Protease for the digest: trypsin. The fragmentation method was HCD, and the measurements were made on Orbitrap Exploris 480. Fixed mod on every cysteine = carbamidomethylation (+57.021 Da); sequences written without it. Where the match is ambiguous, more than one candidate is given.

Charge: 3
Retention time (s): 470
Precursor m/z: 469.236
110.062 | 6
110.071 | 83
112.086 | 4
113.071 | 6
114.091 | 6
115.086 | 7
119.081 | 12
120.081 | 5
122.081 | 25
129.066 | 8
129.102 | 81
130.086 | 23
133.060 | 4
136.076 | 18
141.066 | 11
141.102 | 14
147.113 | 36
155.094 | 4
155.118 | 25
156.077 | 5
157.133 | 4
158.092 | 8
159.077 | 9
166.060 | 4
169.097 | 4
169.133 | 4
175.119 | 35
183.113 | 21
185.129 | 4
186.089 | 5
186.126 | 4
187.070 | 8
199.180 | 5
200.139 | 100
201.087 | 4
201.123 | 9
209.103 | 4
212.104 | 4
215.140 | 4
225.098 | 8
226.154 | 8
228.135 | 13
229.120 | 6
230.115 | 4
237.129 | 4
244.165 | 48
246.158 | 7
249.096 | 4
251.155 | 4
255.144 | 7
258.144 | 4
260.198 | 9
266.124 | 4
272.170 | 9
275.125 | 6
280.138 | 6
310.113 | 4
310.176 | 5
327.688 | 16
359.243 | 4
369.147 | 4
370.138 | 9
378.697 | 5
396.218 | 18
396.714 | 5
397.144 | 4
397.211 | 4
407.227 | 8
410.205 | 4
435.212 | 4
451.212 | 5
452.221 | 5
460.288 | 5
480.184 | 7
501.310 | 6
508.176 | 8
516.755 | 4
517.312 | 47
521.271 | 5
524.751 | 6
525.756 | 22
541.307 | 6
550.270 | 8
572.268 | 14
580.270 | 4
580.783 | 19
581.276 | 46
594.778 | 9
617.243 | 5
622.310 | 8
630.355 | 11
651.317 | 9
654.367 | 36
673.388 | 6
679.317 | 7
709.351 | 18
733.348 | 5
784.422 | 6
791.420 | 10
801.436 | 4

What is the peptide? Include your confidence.
NIQGSDHHGTIAR (very high, 99%)

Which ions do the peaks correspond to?
mz,ion
200.139,a2
110.071,immonium H
517.312,y5
581.276,y11-NH3(2+)
654.367,y6
175.119,y1
525.756,y10(2+)
580.783,b11(2+)
396.218,y7(2+)
327.688,y6(2+)
572.268,b11-NH3(2+)
228.135,b2
791.420,y7
158.092,y1-NH3
246.158,y2
460.288,y4
112.086,immonium R-NH3
359.243,y3
397.144,int GSDH
516.755,y10-H2O(2+)

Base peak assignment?
The peak at m/z 200.139 is a2: the first 2 residues (NI), charge 1+, minus CO.

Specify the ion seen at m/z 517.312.
You are looking at y5 at m/z 517.312, which corresponds to the last 5 residues (GTIAR), charge 1+.

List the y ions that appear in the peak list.
y1, y2, y3, y4, y5, y6, y7 and y10.

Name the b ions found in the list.
b2 and b11.